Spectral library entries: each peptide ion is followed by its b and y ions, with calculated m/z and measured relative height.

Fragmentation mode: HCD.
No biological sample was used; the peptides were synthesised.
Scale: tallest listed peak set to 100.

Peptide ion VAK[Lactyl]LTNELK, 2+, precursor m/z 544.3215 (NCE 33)
[
{147.113, 62} <y1>
{171.113, 37} <b2>
{260.197, 21} <y2>
{371.229, 70} <b3>
{389.239, 8} <y3>
{459.269, 12} <y7 2+>
{484.313, 4} <b4>
{494.787, 11} <y8 2+>
{503.282, 22} <y4>
{604.330, 77} <y5>
{699.404, 7} <b6>
{717.414, 100} <y6>
{917.530, 65} <y7>
{988.567, 49} <y8>
]

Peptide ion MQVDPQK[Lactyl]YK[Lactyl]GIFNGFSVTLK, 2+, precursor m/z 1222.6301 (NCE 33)
[
{147.113, 23} <y1>
{260.106, 100} <b2>
{260.197, 13} <y2>
{359.175, 14} <b3>
{361.245, 40} <y3>
{460.313, 15} <y4>
{474.202, 21} <b4>
{547.345, 29} <y5>
{694.413, 8} <y6>
{751.435, 25} <y7>
{865.478, 28} <y8>
{899.429, 12} <b7>
{986.033, 8} <y16 2+>
{1012.546, 57} <y9>
{1062.492, 8} <b8>
{1182.652, 71} <y11>
{1382.768, 34} <y12>
{1545.831, 39} <y13>
{1745.947, 12} <y14>
]

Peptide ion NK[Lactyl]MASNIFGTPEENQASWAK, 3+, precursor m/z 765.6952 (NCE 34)
[
{147.113, 27} <y1>
{218.150, 24} <y2>
{315.166, 81} <b2>
{404.229, 14} <y3>
{446.207, 26} <b3>
{491.261, 23} <y4>
{517.244, 35} <b4>
{518.250, 5} <b9 2+>
{562.298, 19} <y5>
{580.273, 43} <y10 2+>
{604.276, 8} <b5>
{690.357, 10} <y6>
{718.319, 39} <b6>
{804.400, 20} <y7>
{831.403, 42} <b7>
{933.442, 27} <y8>
{1062.485, 19} <y9>
{1159.538, 100} <y10>
{1260.585, 5} <y11>
{1317.607, 18} <y12>
]

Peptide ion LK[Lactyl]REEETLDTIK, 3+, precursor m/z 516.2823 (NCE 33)
[
{147.113, 100} <y1>
{235.658, 4} <b3 2+>
{260.197, 23} <y2>
{300.179, 10} <b4 2+>
{314.207, 8} <b2>
{345.705, 2} <y6 2+>
{361.245, 35} <y3>
{364.701, 20} <b5 2+>
{429.222, 16} <b6 2+>
{470.309, 6} <b3>
{476.271, 44} <y4>
{479.746, 16} <b7 2+>
{589.356, 33} <y5>
{593.801, 13} <b9 2+>
{599.351, 14} <b4>
{617.320, 34} <y10 2+>
{690.403, 40} <y6>
{717.378, 85} <y11 2+>
{728.394, 32} <b5>
{819.446, 22} <y7>
{857.436, 32} <b6>
{948.488, 3} <y8>
{958.484, 30} <b7>
{1071.568, 7} <b8>
{1077.531, 2} <y9>
{1186.595, 17} <b9>
{1287.643, 13} <b10>
]

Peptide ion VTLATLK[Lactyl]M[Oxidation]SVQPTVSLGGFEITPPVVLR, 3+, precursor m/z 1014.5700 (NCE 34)
[
{175.119, 12} <y1>
{201.123, 10} <b2>
{288.203, 8} <y2>
{314.207, 8} <b3>
{340.726, 8} <y6 2+>
{385.245, 11} <b4>
{387.271, 10} <y3>
{486.292, 7} <b5>
{583.393, 4} <y5>
{599.376, 12} <b6>
{680.445, 100} <y6>
{781.493, 77} <y7>
{799.492, 16} <b7>
{894.577, 48} <y8>
{946.528, 4} <b8>
{1023.620, 45} <y9>
{1170.688, 13} <y10>
{1227.710, 31} <y11>
{1284.731, 57} <y12>
{1397.815, 9} <y13>
{1484.847, 17} <y14>
{1782.016, 4} <y17>
]

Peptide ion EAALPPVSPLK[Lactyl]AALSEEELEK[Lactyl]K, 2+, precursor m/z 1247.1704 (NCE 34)
[
{147.113, 46} <y1>
{201.087, 66} <b2>
{272.124, 100} <b3>
{347.229, 74} <y2>
{476.271, 24} <y3>
{589.356, 36} <y4>
{1055.070, 35} <y18 2+>
{1063.515, 32} <y8>
{1728.927, 30} <y14>
]